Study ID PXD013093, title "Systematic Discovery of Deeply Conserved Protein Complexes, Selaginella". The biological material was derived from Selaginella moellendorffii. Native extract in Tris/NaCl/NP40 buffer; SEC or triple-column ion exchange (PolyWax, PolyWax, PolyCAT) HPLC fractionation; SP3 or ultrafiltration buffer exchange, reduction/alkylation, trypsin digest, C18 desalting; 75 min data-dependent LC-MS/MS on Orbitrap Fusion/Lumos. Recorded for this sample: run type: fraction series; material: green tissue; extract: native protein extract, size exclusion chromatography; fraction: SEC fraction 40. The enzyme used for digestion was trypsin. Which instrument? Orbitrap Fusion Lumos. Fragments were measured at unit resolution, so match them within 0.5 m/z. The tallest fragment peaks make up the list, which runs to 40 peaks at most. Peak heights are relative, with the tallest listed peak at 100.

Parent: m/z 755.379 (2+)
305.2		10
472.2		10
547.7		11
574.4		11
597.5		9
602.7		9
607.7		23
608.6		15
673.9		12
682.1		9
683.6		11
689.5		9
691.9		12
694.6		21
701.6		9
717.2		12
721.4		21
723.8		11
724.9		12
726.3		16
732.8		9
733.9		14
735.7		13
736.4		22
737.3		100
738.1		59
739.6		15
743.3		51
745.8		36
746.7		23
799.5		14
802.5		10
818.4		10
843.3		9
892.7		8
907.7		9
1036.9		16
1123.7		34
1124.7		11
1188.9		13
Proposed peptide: TDGLSENVFEIASK
Confidence: 0.99
Formula: C65H104N16O25
Calculated monoisotopic mass: 1508.7359 Da
Intensity explained: 19%
Bonds covered: 6 of 13
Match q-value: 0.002
Neutral mass: 1508.743 Da
Stretches of unproven order: T1-L4, N7-V8, E10-I11, A12-K14
Peak assignments:
305.2  y3
547.7  y5
694.6  y6
799.5  b8-17
907.7  y8
1036.9  y9
1123.7  y10
1124.7  y10 isotope
1188.9  b11-17